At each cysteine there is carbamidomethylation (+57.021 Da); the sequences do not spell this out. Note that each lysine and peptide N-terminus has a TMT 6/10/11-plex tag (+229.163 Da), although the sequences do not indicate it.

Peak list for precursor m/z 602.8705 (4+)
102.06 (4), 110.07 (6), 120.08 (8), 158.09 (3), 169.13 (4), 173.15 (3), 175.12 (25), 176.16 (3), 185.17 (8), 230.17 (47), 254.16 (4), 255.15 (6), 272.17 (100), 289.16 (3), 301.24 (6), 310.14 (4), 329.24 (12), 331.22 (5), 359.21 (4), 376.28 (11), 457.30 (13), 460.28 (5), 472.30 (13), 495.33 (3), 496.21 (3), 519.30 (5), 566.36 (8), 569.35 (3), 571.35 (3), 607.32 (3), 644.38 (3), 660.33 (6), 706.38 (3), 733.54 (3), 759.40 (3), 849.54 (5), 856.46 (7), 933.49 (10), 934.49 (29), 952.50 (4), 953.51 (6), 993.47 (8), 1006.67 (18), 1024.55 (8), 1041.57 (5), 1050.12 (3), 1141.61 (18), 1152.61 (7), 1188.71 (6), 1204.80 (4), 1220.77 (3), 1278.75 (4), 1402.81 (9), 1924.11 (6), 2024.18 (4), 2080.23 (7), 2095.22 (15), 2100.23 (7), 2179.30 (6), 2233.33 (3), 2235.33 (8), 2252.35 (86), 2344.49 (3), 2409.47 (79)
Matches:
1. VMIKEEVDSSVKK (good, 90%)
Chemical formula: C96[13C]16H194N20[15N]4O30S
Mass error: -0.1 ppm
Matched intensity: 20%
Cleavages seen: 6 of 12
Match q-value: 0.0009
Peak identities: 102.06 is Imm-E, 230.17 is whole tag, 301.24 is a1, 329.24 is b1, 376.28 is y1, 457.30 is b4-NH3++, 460.28 is b2, 495.33 is y5-NH3++, 733.54 is y2, 1006.67 is y5, 1188.71 is b6, 1220.77 is y7, 1402.81 is b8, 2080.23 is y12

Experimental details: Derived from Homo sapiens. Sample details: strain: iPSC line with NKX2-1 GFP and SFTPC tdTomato reporters; material: iPSC-derived alveolar epithelial type 2 cells; genotype: doxycycline-inducible KRAS G12D in AAVS1; extract: whole proteome; tmt mix: doxycycline vs vehicle. Cleaved with trypsin. The instrument was Q Exactive HF-X. Charge deconvolution was applied to those fragments whose charge was readable.